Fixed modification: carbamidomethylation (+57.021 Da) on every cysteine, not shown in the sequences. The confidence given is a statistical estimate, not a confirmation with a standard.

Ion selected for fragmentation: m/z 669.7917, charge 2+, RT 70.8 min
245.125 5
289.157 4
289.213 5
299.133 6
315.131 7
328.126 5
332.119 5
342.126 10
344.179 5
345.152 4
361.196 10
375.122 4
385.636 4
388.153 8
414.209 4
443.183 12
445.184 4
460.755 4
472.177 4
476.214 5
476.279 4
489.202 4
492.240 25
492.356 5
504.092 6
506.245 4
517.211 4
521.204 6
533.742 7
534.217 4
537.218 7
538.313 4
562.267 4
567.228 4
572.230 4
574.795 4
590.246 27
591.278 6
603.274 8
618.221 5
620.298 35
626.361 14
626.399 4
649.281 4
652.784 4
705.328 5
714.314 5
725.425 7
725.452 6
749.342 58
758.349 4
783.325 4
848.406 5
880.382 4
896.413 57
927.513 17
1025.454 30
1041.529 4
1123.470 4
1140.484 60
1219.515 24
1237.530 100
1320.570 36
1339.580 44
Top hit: TPDEFEQMWR
Estimated confidence: 0.99
Modified residues: none; Elemental formula: C59H83N15O19S; Theoretical neutral mass: 1337.5710 Da; Precursor mass error: -1.6 ppm; Protein: Brefeldin A resistance protein (bfr1, P41820); Protein positions: 440-449; Species: Schizosaccharomyces pombe; Precursor neutral mass: 1337.569 Da
Explained peaks: y9 at 1237.530, y8 at 1140.484, y5 at 749.342, y6 at 896.413, y4 at 620.298, y7 at 1025.454, b5 at 590.246, y3 at 492.240, y9-H2O at 1219.515, b4 at 443.183, y2 at 361.196, y4-NH3 at 603.274, internal-PDEF at 489.202, internal-EFEQ at 534.217, b5-H2O at 572.230

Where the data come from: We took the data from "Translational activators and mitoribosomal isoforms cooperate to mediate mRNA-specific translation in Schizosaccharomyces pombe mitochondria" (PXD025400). Organism(s): Schizosaccharomyces pombe 927. The sample: material: mitochondria; extract: anti-cMyc immunoprecipitate. Proteolysis was carried out with trypsin. Data acquired on timsTOF Pro.